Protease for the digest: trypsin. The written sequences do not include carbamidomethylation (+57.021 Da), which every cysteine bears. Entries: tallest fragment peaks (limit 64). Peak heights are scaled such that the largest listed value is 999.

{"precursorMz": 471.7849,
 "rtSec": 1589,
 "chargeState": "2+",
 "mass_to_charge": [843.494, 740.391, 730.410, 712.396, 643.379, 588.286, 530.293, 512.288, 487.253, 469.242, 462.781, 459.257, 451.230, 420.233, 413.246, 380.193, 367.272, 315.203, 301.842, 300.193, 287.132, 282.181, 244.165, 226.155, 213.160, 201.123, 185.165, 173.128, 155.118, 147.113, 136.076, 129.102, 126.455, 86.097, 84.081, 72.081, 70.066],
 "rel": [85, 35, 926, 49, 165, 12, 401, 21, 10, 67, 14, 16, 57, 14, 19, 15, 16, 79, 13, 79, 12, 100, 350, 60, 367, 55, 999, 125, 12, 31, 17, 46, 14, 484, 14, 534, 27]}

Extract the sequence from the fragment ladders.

Since the precursor at m/z 471.7849 has charge 2+, its neutral mass is 941.555 Da.

y-ion series, C-terminus onward, starting at 19.018 (water plus a proton):
y1 147.113: +128.095 = K
y2 244.165: +97.052 = P
y3 315.203: +71.038 = A
y(n) 530.293: +215.090 = perhaps N + T, or Q + S (order unknown)
y(n) 643.379: +113.086 = L/I
y(n) 730.410: +87.031 = S
y(n) 843.494: +113.084 = L/I
Last y ion to whole peptide (MH+): 99.07 = V

b series, read from the N-terminus, beginning at a proton (1.007):
b2 213.160: +212.153 = perhaps L/I + V (order unknown)
b3 300.193: +87.033 = S

Reading, N- to C-terminus: VLSL[215.090]APK (unresolved stretches are given as masses). Any L could be I.

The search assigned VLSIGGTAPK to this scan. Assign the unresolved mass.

- GGT: calculated 215.091, observed 215.090
Peptide mass: 941.555 Da (calculated).

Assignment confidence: confident
Interpreted peaks: 147.11 y1 +K | 244.17 y2 +P | 315.20 y3 +A | 530.29 y6 +GGT | 643.38 y7 +I | 730.41 y8 +S | 843.49 y9 +L | 213.16 b2 +VL | 300.19 b3 +S | 129.10 y1-H2O | 226.16 y2-H2O | 512.29 y6-H2O | 712.40 y8-H2O | 413.25 y9-H2O++ | 282.18 b3-H2O | 185.17 a2 | 462.78 prec-H2O++ | 173.13 internal-LS-CO | 201.12 internal-LS | 70.07 Imm-P | 72.08 Imm-V | 84.08 Imm-K-NH3 | 86.10 Imm-L/I